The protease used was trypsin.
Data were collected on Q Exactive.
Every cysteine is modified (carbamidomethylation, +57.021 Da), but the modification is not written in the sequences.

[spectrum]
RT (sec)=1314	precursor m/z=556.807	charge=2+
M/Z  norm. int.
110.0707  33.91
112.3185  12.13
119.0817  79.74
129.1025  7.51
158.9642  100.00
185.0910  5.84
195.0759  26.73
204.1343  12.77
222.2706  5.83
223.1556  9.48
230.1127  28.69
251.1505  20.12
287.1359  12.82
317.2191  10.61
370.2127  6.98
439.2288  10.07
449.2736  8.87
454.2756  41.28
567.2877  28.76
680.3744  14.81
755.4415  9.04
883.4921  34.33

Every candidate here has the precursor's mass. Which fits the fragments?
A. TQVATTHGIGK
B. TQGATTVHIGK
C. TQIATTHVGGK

Candidate B, TQGATTVHIGK. b and y ion matches: 4 for A, 7 for B and 3 for C.

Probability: 99%
Fragment assignments: 454.2756 = y4, 883.4921 = y9, 110.0707 = immonium H, 230.1127 = b2, 287.1359 = b3, 204.1343 = y2, 317.2191 = y3, 439.2288 = internal-TTVH, 755.4415 = y7, 129.1025 = y1-H2O